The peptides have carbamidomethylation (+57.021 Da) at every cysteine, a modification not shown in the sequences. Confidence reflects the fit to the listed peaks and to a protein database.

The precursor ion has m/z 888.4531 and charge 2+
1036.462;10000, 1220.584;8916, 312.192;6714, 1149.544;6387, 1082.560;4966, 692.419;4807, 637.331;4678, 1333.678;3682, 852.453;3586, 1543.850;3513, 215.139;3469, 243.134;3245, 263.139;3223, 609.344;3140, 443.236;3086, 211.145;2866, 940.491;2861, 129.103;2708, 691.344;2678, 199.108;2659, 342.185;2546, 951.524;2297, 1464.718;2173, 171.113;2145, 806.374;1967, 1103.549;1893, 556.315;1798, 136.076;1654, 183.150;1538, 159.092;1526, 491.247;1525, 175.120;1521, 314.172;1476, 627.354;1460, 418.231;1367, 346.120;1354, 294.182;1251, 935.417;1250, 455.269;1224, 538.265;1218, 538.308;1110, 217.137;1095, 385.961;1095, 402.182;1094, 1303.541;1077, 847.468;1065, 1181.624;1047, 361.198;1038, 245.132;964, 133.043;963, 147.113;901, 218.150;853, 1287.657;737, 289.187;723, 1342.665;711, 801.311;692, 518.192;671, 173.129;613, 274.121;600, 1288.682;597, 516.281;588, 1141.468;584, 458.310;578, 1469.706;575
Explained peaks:
m/z 147.113: y_1 +K
m/z 218.150: y_2 +A
m/z 289.187: y_3 +A
m/z 418.231: y_4 +E
m/z 691.344: y_6 +CL
m/z 806.374: y_7 +D
m/z 935.417: y_8 +E
m/z 1036.462: y_9 +T
m/z 1149.544: y_10 +I
m/z 1220.584: y_11 +A
m/z 1333.678: y_12 +L
m/z 1464.718: y_13 +M
m/z 199.108: b_2 +TP
m/z 312.192: b_3 +L
m/z 443.236: b_4 +M
m/z 556.315: b_5 +L
m/z 627.354: b_6 +A
m/z 129.103: y_1-H2O
m/z 294.182: b_3-H2O
m/z 538.308: b_5-H2O
m/z 609.344: b_6-H2O
m/z 1469.706: b_13-H2O
m/z 171.113: a_2
m/z 183.150: internal PL-CO
m/z 211.145: internal PL
m/z 215.139: internal IT
m/z 217.137: internal LM-CO
m/z 243.134: internal LE
m/z 245.132: internal LM
m/z 274.121: internal CL
m/z 314.172: internal LEA
m/z 342.185: internal PLM
m/z 455.269: internal PLML
m/z 518.192: internal EDCL
m/z 133.043: Imm-C(cam)
Call: TPLMLAITEDCLEAAK [0.99]
Calculated mass: 1774.8845 Da
Intensity explained: 63%
Cleavages seen: 13 of 15
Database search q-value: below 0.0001

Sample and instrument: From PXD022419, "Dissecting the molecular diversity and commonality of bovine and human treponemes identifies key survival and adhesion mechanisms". Sample conditions: organism: Treponema phagedenis; material: cell pellet. Peptides were generated by digestion with trypsin. The mass spectrometer used for acquisition was Q Exactive.